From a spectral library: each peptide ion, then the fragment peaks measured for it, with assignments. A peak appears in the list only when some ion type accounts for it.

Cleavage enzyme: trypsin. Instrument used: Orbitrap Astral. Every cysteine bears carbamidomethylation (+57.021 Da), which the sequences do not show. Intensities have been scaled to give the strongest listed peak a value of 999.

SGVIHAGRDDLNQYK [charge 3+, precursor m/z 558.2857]
<pre>
(110.07, 196) <immonium H>
(129.10, 249) <y1-H2O>
(130.09, 123) <y1-NH3>
(136.08, 303) <immonium Y>
(145.06, 94) <b2>
(147.11, 242) <y1>
(216.13, 66) <a3>
(244.13, 604) <b3>
(251.15, 112) <int(IH)>
(310.18, 246) <y2>
(421.21, 93) <y3-NH3>
(477.24, 258) <y12^3+>
(494.27, 135) <b5>
(504.74, 179) <b10^2+>
(529.27, 227) <y14^3+>
(552.28, 103) <y4>
(554.77, 175) <y9^2+>
(590.29, 424) <y10^2+>
(618.31, 153) <b12^2+>
(650.31, 183) <y11-NH3^2+>
(658.82, 999) <y11^2+>
(682.34, 158) <b13^2+>
(715.36, 593) <y12^2+>
</pre>
P(correct): 0.99